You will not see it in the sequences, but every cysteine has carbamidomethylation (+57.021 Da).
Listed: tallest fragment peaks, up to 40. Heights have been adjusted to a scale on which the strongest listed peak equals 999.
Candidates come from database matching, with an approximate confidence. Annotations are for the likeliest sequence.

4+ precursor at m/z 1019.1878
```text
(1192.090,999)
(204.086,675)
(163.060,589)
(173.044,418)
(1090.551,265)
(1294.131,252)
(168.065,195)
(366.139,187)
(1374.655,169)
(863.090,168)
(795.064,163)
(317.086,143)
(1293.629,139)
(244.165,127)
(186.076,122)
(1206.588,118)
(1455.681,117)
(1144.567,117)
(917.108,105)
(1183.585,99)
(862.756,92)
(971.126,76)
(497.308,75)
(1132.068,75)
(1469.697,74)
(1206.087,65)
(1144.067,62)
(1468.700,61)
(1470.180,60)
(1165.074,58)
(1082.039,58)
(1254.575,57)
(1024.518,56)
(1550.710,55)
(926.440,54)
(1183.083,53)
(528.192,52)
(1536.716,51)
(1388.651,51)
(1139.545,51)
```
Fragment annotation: none made
Putative IDs: unknown
Measured neutral mass: 4072.722 Da

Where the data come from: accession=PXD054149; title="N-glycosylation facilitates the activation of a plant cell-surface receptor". Sampled organism(s): Arabidopsis thaliana. Conditions of this sample: material: seedlings, MIK2-HA gel band; genotype: 35S::MIK2-HA overexpression; time: 2 weeks; medium: 1/2 MS plates; extract: anti-HA immunoprecipitation, in-gel trypsin digest. The peptides come from proteins digested with trypsin. Mass spectrometer Orbitrap Fusion Lumos, fragmentation HCD.